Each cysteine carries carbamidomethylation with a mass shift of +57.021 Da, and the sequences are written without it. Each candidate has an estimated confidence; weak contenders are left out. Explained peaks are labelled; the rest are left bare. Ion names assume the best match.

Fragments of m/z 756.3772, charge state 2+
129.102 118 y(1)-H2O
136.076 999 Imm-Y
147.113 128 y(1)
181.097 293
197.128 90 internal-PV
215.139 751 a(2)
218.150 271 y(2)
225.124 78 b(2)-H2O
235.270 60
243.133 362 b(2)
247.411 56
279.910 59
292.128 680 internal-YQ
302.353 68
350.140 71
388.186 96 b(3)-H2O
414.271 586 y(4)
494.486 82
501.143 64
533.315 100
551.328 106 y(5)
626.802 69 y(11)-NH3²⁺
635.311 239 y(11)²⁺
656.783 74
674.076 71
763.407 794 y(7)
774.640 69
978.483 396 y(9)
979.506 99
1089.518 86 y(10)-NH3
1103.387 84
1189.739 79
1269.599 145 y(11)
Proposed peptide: EIYQSQPDHPVAK
Confidence in the match: confident
Also possible: none
Modifications: none; Monoisotopic mass: 1510.7416 Da; Precursor error: -1.2 ppm; Share of listed intensity explained: 82%; Observed mass: 1510.740 Da

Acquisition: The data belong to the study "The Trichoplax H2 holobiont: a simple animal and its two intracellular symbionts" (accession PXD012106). Taxon: Trichoplax sp. H2. Recorded for this sample: material: whole animals. Protein cleavage by trypsin. Fragmentation by HCD; spectra measured on Q Exactive.